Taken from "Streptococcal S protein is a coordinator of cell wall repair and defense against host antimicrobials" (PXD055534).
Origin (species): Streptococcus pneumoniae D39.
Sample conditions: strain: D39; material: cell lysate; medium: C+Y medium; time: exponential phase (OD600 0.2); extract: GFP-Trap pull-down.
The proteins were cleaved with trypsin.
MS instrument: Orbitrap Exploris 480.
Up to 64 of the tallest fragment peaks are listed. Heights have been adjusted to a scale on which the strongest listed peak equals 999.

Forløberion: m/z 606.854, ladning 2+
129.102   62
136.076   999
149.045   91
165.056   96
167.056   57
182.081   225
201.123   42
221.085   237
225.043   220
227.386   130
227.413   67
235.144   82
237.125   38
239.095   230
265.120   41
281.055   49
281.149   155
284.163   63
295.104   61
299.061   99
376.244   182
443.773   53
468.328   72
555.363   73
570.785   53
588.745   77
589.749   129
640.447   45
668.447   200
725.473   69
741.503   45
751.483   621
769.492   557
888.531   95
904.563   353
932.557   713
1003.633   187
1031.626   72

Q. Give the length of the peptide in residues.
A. It has 10 residues.

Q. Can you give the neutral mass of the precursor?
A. The expression (m/z − 1.00728) × 2 evaluates to 1211.693 Da.

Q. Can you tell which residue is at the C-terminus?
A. Tyrosine [Y].

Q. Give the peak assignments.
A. 182.081 y1 +Y | 281.149 y2 +V | 468.328 b4 | 555.363 b5 +S | 668.447 b6 +L | 769.492 b7 +T | 932.557 b8 +Y | 1031.626 b9 +V | 751.483 b7-H2O | 376.244 b7-H2O^2 | 640.447 a6 | 904.563 a8 | 1003.633 a9 | 201.123 int IS | 237.125 int TY-CO | 265.120 int TY | 136.076 imm Y

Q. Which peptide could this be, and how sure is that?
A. RVVISLTYVY, probability 0.99

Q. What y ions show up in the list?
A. y1 and y2.

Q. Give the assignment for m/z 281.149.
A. Peak at m/z 281.149, assigned y2: the last 2 residues (VY), charge 1+.